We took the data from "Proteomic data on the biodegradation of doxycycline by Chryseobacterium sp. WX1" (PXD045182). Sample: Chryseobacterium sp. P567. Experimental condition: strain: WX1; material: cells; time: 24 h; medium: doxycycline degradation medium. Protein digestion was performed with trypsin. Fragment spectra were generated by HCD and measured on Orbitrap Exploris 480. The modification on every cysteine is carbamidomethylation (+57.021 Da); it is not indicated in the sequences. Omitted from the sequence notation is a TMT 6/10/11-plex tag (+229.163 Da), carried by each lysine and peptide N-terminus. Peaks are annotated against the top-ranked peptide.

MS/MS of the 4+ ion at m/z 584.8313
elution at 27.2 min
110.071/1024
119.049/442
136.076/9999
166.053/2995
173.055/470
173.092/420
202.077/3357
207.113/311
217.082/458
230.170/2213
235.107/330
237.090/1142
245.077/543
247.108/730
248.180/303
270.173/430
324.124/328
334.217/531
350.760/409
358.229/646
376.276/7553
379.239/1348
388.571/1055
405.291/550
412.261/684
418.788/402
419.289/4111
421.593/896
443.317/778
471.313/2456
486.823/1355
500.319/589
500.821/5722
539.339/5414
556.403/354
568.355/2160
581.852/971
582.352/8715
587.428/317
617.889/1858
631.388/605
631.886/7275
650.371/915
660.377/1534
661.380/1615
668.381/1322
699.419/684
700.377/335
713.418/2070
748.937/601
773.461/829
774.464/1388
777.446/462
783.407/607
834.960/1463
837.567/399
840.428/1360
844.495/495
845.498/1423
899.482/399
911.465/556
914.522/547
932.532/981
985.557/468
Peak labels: 376.276 y1 +K | 539.339 y2 +Y | 270.173 y2^2 | 668.381 y3 +E | 783.407 y4 +D | 840.428 y5 +G | 911.465 y6 +A | 587.428 b1 +K | 350.760 b2^2 +L | 837.567 b3 +H | 419.289 b3^2 | 500.821 b4^2 +Y | 334.217 b4^3 | 582.352 b5^2 +Y | 388.571 b5^3 | 631.886 b6^2 +V | 421.593 b6^3 | 713.418 b7^2 +Y | 748.937 b8^2 +A | 777.446 b9^2 +G | 834.960 b10^2 +D | 899.482 b11^2 +E | 650.371 y3-H2O | 173.055 int. GD | 207.113 int. YA-CO | 217.082 int. DE-CO | 235.107 int. YA | 245.077 int. DE | 110.071 imm(H) | 136.076 imm(Y) | 230.170 tag ion
Potential peptides:
1) KLHYYVYAGDEYK (45%)
2) KIHYYVYAGDEYK (45%)
Observed mass: 2335.296 Da